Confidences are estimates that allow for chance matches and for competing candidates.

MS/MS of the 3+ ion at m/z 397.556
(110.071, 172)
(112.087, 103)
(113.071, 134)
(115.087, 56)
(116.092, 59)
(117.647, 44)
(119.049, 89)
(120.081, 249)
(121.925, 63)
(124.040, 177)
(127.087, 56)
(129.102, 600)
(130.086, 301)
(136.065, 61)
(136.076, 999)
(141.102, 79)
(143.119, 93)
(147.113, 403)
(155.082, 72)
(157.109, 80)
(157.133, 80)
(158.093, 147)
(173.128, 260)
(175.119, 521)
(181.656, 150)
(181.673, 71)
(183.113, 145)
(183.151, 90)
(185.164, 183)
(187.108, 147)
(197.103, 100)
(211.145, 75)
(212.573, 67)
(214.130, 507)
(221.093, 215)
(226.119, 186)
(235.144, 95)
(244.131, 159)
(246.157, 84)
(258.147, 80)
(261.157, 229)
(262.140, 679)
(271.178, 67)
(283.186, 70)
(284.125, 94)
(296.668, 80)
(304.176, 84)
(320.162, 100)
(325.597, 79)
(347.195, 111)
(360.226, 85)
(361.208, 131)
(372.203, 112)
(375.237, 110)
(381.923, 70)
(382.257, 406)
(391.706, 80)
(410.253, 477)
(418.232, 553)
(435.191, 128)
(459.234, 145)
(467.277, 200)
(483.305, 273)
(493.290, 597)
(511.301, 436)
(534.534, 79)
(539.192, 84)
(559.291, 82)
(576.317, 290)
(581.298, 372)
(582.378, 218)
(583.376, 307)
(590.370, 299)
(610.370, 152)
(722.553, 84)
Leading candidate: RGPVTVYGVDK
Chance of being right: 99%
Formula: C53H87N15O16
Matched intensity: 55%
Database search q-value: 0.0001
From protein: 2,3,4,5-tetrahydropyridine-2,6-dicarboxylate N-succinyltransferase (dapD, P9WP21)
Observed mass: 1189.646 Da
Order taken from the database: R1-G2, P3-V4
Peak identities:
* 147.113 = y(1)
* 262.140 = y(2)
* 361.208 = y(3)
* 418.232 = y(4)
* 581.298 = y(5)
* 214.130 = b(2)
* 410.253 = b(4)
* 511.301 = b(5)
* 610.370 = b(6)
* 129.102 = y(1)-H2O
* 130.086 = y(1)-NH3
* 244.131 = y(2)-H2O
* 197.103 = b(2)-NH3
* 493.290 = b(5)-H2O
* 283.186 = a(3)
* 382.257 = a(4)
* 483.305 = a(5)
* 582.378 = a(6)
* 127.087 = internal GP-CO
* 155.082 = internal GP
* 221.093 = internal YG
* 320.162 = internal VYG
* 435.191 = internal YGVD
* 112.087 = imm. R-NH3
* 136.076 = imm. Y

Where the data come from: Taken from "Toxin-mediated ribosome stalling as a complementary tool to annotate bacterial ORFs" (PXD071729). Organism(s): Mycobacterium tuberculosis H37Rv. Protein cleavage by trypsin. The peptides were measured on Orbitrap Eclipse.